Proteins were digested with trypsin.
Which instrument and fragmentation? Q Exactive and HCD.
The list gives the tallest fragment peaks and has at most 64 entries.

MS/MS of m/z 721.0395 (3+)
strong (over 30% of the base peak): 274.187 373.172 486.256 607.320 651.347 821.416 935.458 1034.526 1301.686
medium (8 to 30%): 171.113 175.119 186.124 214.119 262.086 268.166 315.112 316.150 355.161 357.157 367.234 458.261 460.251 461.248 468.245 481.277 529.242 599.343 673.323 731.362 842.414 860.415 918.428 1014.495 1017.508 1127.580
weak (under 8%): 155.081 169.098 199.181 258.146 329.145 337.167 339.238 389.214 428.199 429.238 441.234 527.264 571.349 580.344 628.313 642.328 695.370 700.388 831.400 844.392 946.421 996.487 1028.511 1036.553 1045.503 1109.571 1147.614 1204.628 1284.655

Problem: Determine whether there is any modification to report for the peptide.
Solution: Yes, the following: carbamidomethylation on C8.

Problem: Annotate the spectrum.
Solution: 175.12 y1 +R | 274.19 y2 +V | 389.21 y3 +D | 460.25 y4 +A | 607.32 y5 +F | 821.42 y7 +VD | 935.46 y8 +N | 1034.53 y9 +V | 1147.61 y10 +L | 1204.63 y11 +G | 1301.69 y12 +P | 651.35 y12^2 | 731.36 y13^2 +C[+57.0215] | 171.11 b2 +GI | 258.15 b3 +S | 373.17 b4 +D | 486.26 b5 +I | 599.34 b6 +I | 700.39 b7 +T | 860.42 b8 +C[+57.0215] | 1014.50 b10 +PG | 1127.58 b11 +L | 918.43 y8-NH3 | 1017.51 y9-NH3 | 1284.66 y12-NH3 | 355.16 b4-H2O | 468.25 b5-H2O | 842.41 b8-H2O | 996.49 b10-H2O | 1109.57 b11-H2O | 458.26 a5 | 571.35 a6 | 155.08 internal PG | 186.12 internal VN-CO | 214.12 internal VN | 262.09 internal TC[+57.0215] | 268.17 internal PGL | 315.11 internal C[+57.0215]PG | 316.15 internal ISD | 329.15 internal NVD | 367.23 internal PGLV | 428.20 internal C[+57.0215]PGL | 429.24 internal ISDI | 481.28 internal PGLVN | 580.34 internal PGLVNV

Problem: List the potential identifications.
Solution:
1. GISDIITC[+57.0215]PGLVNVDFADVR: 0.99

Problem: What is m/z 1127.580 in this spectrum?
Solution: That's b11 at m/z 1127.580, in other words the first 11 residues (GISDIITCPGL), charge 1+.